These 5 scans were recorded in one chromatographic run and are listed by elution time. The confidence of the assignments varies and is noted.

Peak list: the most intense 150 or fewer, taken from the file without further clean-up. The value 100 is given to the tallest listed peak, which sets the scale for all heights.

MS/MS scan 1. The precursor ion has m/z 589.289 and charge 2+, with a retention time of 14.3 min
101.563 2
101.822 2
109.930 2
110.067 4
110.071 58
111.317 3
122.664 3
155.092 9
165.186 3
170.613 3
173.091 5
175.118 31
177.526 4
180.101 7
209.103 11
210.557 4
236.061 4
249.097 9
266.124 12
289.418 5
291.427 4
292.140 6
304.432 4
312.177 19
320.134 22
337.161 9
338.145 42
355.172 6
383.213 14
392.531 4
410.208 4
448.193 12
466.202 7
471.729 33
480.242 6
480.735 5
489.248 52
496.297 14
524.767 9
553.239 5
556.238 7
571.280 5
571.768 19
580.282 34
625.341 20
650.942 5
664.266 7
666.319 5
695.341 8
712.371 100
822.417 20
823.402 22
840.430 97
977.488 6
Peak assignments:
y6	712.371
y7	840.430
immonium H	110.071
y8^2+	489.248
b3	338.145
precursor-18^2+	580.282
y1	175.118
b3-18	320.134
y7-17	823.402
y7-18	822.417
y5	625.341
y2	312.177
y3	383.213
y4	496.297
b4-18	448.193
HQ internal	266.124
AH internal	209.103
AHQ internal	337.161
y9^2+	524.767
y6-17	695.341
b4	466.202
b6-18	664.266
y8	977.488
y8-18^2+	480.242
y8-17^2+	480.735
b5	553.239
a2	173.091
Candidate: EAHQSEIAHR (near certain)

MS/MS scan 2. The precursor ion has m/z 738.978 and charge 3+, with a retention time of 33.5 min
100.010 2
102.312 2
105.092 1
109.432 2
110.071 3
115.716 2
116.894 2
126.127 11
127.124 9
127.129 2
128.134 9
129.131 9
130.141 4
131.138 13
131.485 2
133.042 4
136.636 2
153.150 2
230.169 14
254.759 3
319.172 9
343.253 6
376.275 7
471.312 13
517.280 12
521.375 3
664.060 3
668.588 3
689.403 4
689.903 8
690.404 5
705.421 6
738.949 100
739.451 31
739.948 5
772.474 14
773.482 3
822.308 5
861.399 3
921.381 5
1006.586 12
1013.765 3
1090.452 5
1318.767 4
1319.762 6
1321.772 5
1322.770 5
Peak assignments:
intact tag	230.169
reporter ion	131.138
b3	517.280
reporter ion	126.127
reporter ion	129.131
reporter ion	127.124
y3	319.172
reporter ion	128.134
y8	921.381
y7	822.308
reporter ion	130.141
immonium C(cam)	133.042
b6	861.399
reporter ion	127.129
Candidate: (tmt)-GETPC(cam)SC(cam)C(cam)IVNNC(cam)N(deam)GSR (toss-up)

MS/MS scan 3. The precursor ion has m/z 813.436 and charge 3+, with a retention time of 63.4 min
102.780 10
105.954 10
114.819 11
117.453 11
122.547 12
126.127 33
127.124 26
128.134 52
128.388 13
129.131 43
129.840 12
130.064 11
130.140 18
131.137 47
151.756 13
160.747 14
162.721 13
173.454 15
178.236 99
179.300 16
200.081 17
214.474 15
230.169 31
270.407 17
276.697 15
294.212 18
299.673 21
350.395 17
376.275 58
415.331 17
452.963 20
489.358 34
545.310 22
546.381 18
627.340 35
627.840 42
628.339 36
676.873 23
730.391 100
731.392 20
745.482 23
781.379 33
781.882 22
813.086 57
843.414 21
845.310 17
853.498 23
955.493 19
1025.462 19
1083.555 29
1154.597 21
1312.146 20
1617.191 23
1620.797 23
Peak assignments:
b5	730.391
y1	376.275
reporter ion	128.134
reporter ion	131.137
reporter ion	129.131
y2	489.358
reporter ion	126.127
intact tag	230.169
b8	1083.555
reporter ion	127.124
y6	853.498
b3	545.310
b9	1154.597
b5 13C	731.392
b7	955.493
reporter ion	130.140
Candidate: (tmt)-VTN(deam)GQPQQATTGTASGGYIK(tmt) (very likely)

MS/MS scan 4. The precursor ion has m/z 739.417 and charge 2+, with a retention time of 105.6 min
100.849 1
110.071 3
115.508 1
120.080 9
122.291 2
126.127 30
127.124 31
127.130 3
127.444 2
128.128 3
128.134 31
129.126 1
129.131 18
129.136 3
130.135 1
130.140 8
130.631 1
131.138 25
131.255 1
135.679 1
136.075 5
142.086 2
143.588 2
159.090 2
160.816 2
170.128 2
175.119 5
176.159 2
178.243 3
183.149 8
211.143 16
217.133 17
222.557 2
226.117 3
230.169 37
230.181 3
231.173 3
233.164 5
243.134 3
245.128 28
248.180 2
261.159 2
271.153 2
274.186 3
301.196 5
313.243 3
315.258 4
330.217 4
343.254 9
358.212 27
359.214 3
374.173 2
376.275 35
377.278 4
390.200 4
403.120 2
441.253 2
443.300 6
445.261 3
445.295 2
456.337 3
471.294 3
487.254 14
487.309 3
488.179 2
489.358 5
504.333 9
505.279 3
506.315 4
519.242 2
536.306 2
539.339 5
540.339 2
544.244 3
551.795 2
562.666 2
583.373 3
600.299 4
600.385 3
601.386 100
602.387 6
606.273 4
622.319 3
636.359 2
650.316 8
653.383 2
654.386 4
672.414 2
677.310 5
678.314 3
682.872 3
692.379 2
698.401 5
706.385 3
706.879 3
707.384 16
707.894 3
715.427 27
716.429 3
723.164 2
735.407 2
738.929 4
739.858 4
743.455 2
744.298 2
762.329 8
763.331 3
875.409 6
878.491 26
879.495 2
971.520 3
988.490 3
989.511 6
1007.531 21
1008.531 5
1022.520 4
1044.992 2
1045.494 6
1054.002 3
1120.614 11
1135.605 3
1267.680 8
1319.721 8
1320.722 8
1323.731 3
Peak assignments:
y3	601.386
intact tag	230.169
y1	376.275
reporter ion	127.124
reporter ion	128.134
reporter ion	126.127
PF internal	245.128
b3	358.212
y4	715.427
y5	878.491
reporter ion	131.138
y6	1007.531
reporter ion	129.131
PF-28 internal	217.133
b2	211.143
PFIE internal	487.254
y7	1120.614
y2	504.333
immonium F	120.080
reporter ion	130.140
PFIEY internal	650.316
a2	183.149
y8	1267.680
y3 13C	602.387
a4	443.300
immonium Y	136.075
y4-17	698.401
FI-28 internal	233.164
y6 13C	1008.531
a3	330.217
y1 13C	377.278
FIE internal	390.200
reporter ion	129.136
reporter ion	127.130
intact tag 13C	231.173
b4	471.294
b3 13C	359.214
reporter ion	128.128
y9^2+	682.872
IE internal	243.134
y3-18	583.373
y4 13C	716.429
PQ internal	226.117
y2-17	487.309
y5 13C	879.495
FI internal	261.159
reporter ion	129.126
reporter ion	130.135
Candidate: IPFIEYNPQK(tmt) (near certain)

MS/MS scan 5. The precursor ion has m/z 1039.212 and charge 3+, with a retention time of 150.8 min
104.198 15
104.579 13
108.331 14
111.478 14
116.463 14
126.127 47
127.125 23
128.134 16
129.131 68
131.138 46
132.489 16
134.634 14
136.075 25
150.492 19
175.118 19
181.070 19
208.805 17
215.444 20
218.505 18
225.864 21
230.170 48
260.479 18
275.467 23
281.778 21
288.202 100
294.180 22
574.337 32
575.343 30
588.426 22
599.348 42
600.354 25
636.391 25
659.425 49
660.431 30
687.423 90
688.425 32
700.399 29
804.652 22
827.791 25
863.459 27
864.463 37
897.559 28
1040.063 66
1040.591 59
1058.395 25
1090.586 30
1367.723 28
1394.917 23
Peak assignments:
y2	288.202
b4	687.423
reporter ion	129.131
a4	659.425
intact tag	230.170
reporter ion	126.127
reporter ion	131.138
y5	599.348
b3	574.337
b4 13C	688.425
a4 13C	660.431
y9	1090.586
y6	700.399
b6	897.559
y7	863.459
y5 13C	600.354
immonium Y	136.075
reporter ion	127.125
y1	175.118
reporter ion	128.134
Candidate: (tmt)-KESIPLTFSEDC(cam)LYLNIYTPVDLR (likely); K(tmt)ESIPLTFSEDC(cam)LYLNIYTPVDLR (long shot)

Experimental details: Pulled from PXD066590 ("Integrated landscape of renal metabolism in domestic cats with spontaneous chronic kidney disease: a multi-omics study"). Material from Felis catus was analysed. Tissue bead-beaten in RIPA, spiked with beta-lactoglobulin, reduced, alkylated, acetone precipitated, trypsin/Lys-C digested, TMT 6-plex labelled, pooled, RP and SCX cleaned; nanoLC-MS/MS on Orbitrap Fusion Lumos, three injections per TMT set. Sample details: material: kidney cortex. The protease here was trypsin. The experiment used Orbitrap Fusion Lumos as its mass spectrometer.